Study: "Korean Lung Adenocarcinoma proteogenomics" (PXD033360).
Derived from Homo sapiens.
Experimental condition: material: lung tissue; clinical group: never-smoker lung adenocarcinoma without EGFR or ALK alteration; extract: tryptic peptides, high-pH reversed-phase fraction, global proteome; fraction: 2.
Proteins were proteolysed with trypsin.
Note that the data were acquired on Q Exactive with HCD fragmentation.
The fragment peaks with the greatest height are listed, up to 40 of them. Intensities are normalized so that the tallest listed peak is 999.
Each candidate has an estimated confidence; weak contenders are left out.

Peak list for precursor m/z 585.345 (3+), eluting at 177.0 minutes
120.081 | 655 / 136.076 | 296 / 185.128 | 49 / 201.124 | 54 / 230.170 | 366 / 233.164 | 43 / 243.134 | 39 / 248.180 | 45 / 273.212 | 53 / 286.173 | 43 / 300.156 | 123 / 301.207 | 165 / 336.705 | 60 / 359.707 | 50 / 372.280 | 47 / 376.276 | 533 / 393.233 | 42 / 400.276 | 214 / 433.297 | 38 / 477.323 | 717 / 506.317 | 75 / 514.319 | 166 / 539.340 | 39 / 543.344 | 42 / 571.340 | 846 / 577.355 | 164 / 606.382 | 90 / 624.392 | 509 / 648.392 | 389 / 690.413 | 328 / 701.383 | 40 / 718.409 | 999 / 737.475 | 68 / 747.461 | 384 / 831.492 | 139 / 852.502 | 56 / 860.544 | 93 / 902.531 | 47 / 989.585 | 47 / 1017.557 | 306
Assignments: 376.276 (y1 +K(+229.16)), 477.323 (y2 +T), 624.392 (y3 +F), 737.475 (y4 +L), 852.502 (y5 +D), 301.207 (b1 +(+229.16)-A), 400.276 (b2 +V), 514.319 (b3 +N), 571.340 (b4 +G), 718.409 (b5 +F), 831.492 (b6 +L), 902.531 (b7 +A), 1017.557 (b8 +D), 606.382 (y3-H2O), 701.383 (b5-NH3), 273.212 (a1), 372.280 (a2), 543.344 (a4), 690.413 (a5), 185.128 (int. LA), 300.156 (int. LAD), 120.081 (immonium F), 230.170 (whole tag)
Peptide matches: {"(+229.16)-AVNGFLADLFTK(+229.16)": "secure"}
Calculated monoisotopic mass: 1753.0180 Da | Matched intensity: 78% | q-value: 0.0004 | Precursor neutral mass: 1753.013 Da | Stretches of unproven order: none